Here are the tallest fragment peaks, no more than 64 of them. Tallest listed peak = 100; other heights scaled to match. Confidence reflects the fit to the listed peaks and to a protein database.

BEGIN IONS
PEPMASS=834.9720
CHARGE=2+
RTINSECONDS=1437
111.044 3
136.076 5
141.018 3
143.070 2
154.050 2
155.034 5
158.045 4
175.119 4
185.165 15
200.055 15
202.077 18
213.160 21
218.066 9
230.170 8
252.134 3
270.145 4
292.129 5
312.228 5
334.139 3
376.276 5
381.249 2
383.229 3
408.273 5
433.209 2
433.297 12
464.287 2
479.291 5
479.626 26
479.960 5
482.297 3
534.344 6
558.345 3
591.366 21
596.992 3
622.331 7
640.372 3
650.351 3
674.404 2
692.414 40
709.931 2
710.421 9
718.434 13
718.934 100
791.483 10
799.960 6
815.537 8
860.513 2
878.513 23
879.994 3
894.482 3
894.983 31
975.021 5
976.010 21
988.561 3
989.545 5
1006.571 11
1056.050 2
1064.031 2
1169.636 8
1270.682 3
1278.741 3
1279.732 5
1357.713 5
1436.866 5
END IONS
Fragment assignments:
m/z 136.076: imm Y
m/z 185.165: a(2)+
m/z 213.160: b(2)+
m/z 230.170: tag ion
m/z 312.228: b(3)+
m/z 376.276: y(1)+
m/z 381.249: b(4)-H2O+
m/z 433.297: y(2)+
m/z 482.297: b(5)-H2O+
m/z 534.344: y(3)+
m/z 591.366: y(4)+
m/z 674.404: y(5)-H2O+
m/z 692.414: y(5)+
m/z 791.483: y(6)+
m/z 878.513: y(7)+
m/z 988.561: y(8)-H2O+
m/z 989.545: y(8)-NH3+
m/z 1006.571: y(8)+
m/z 1169.636: y(9)+
m/z 1270.682: y(10)+
m/z 1357.713: y(11)+
Proposed peptide: VIVSTYQSVTGTGK(tmt), 99%
Modified residues: a TMT 6/10/11-plex tag on K14
Formula: C71[13C]4H126N17[15N]O24
Backbone bonds with an ion: 12 of 13
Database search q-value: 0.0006
Stretches of unproven order: V1-I2

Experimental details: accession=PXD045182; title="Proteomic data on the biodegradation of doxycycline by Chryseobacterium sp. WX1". The sample material stems from Chryseobacterium sp. P567. Recorded for this sample: strain: WX1; material: cells; time: 24 h; medium: doxycycline degradation medium. The digest was prepared with trypsin. The instrument was Orbitrap Exploris 480, and the fragmentation method was HCD.